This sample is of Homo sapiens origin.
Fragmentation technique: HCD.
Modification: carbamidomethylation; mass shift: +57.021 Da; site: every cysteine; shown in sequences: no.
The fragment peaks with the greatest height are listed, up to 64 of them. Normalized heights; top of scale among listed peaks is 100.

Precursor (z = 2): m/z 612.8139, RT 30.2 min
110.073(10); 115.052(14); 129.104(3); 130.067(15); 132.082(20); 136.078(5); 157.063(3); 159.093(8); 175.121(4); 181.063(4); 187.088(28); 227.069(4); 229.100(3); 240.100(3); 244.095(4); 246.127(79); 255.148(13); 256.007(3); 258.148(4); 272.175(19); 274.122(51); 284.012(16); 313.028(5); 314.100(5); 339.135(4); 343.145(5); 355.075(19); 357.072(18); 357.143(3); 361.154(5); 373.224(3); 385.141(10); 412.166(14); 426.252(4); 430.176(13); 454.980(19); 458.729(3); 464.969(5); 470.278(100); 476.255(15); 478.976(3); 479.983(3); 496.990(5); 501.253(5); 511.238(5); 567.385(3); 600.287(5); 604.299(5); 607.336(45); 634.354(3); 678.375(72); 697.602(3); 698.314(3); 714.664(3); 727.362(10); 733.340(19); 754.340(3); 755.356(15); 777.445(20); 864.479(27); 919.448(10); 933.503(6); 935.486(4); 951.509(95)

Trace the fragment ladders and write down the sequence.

A neutral mass of 1223.613 Da follows from the precursor at m/z 612.8139 with charge 2+.

y fragments, read from the C-terminus, starting with one water and one proton (19.018):
y1 175.121: +156.103 = R
y2 272.175: +97.054 = P
y3 373.224: +101.049 = T
y4 470.278: +97.054 = P
y5 607.336: +137.058 = H
y6 678.375: +71.039 = A
y7 777.445: +99.070 = V
y8 864.479: +87.034 = S
y9 951.509: +87.030 = S
The whole peptide (MH+) lies 273.11 above the last y ion, matching a gap, perhaps C(+57.02) + L/I, or S + W

b series from the N-terminal end, starting value H+ (1.007):
b2 274.122: +273.115 = a gap, perhaps C(+57.02) + L/I, or S + W
b3 361.154: +87.032 = S
b? 755.356: +394.202 = a stretch of undetermined residues

Result: <273.115>SSVAHPTPR, incomplete where a mass is shown.

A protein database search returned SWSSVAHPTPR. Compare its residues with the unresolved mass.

273.115: SW, 273.111 by calculation
Calculated mass 1223.605 Da; observed 1223.613 Da.

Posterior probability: 99%
Ion assignments:
m/z 110.073: immonium H
m/z 159.093: immonium W
m/z 175.121: y(1)
m/z 246.127: a(2)
m/z 255.148: y(2)-NH3
m/z 258.148: SVA internal
m/z 272.175: y(2)
m/z 274.122: b(2)
m/z 343.145: b(3)-H2O
m/z 361.154: b(3)
m/z 373.224: y(3)
m/z 430.176: b(4)-H2O
m/z 470.278: y(4)
m/z 476.255: y(9)^2
m/z 600.287: b(6)-H2O
m/z 604.299: precursor-NH3^2
m/z 607.336: y(5)
m/z 678.375: y(6)
m/z 727.362: a(7)
m/z 755.356: b(7)
m/z 777.445: y(7)
m/z 864.479: y(8)
m/z 933.503: y(9)-H2O
m/z 951.509: y(9)